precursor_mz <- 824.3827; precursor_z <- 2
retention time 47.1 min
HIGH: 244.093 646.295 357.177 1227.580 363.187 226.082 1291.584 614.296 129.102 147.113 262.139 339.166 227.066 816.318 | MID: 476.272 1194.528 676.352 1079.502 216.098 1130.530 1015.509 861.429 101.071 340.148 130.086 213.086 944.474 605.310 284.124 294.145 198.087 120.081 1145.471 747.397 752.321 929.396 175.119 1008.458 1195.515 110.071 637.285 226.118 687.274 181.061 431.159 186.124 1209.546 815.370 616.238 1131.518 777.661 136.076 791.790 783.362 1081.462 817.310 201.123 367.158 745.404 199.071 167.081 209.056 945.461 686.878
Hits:
  QDLPN(deam)AM(ox)NAAEITDK [firm]
PTMs: deamidation on N5 and oxidation on M7; Theoretical neutral mass: 1646.7458 Da; Explained intensity: 76%; Residues whose order the peaks leave open: Q1-D2, N8-A9
What each peak is: a1 101.071, y1-H2O 129.102, y1-NH3 130.086, y1 147.113, internal PN(deam) 213.086, a2 216.098, b2-H2O 226.082, b2-NH3 227.066, b2 244.093, y2 262.139, internal PN(deam)A 284.124, b3-H2O 339.166, b3-NH3 340.148, b3 357.177, y3 363.187, internal PN(deam)AM(ox) 431.159, y4 476.272, y5 605.310, y12-CH4SO^2 614.296, internal PN(deam)AM(ox)NA 616.238, y12-H2O^2 637.285, y12^2 646.295, y6 676.352, prec-H2O^2 815.370, y8 861.429, y9-CH4SO 944.474, y9 1008.458, y10-CH4SO 1015.509, y10 1079.502, y11-CH4SO 1130.530, y11 1194.528, y12-CH4SO 1227.580, y12 1291.584

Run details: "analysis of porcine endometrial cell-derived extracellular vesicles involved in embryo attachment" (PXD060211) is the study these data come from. Sample species: Sus scrofa domesticus. The sample: strain: primary endometrial cells; material: extracellular vesicles from cell culture medium; medium: DMEM without fetal bovine serum. The digestion used trypsin. Instrument used: Q Exactive.